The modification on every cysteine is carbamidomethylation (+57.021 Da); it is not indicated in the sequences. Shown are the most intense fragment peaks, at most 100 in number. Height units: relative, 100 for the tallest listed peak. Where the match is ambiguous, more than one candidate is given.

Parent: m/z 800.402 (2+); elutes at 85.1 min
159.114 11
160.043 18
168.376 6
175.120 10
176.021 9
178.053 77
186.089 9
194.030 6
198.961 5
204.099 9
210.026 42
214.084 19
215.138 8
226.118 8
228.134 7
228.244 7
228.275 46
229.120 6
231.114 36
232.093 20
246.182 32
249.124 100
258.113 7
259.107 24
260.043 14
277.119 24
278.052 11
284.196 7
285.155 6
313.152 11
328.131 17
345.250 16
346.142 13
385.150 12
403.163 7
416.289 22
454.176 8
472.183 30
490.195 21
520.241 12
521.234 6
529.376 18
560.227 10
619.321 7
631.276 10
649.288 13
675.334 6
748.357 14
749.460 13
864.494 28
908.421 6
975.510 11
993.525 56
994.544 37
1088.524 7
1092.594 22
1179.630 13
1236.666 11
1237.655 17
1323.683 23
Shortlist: {"EFSGSVEDGYLAVVK": 0.99}
Molecular formula: C72H110N16O25; Share of listed intensity explained: 47%; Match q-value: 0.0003; Precursor neutral mass: 1598.789 Da
Peak assignments: 246.182 y2 +VK; 345.250 y3 +V; 416.289 y4 +A; 529.376 y5 +L; 749.460 y7 +GY; 864.494 y8 +D; 993.525 y9 +E; 1092.594 y10 +V; 1179.630 y11 +S; 1236.666 y12 +G; 1323.683 y13 +S; 277.119 b2 +EF; 975.510 y9-H2O; 259.107 b2-H2O; 346.142 b3-H2O; 403.163 b4-H2O; 490.195 b5-H2O; 249.124 a2; 214.084 internal-SGS-H2O; 229.120 internal-VE; 232.093 internal-SGS; 284.196 internal-LAV

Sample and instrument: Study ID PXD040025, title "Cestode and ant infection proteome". Species of origin: Temnothorax nylanderi. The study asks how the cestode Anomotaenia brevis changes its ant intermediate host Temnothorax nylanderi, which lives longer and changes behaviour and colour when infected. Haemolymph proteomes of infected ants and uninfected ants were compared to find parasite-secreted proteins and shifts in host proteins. Proteolytic enzyme: trypsin. The mass spectrometer used was Q Exactive HF, with HCD as the fragmentation method.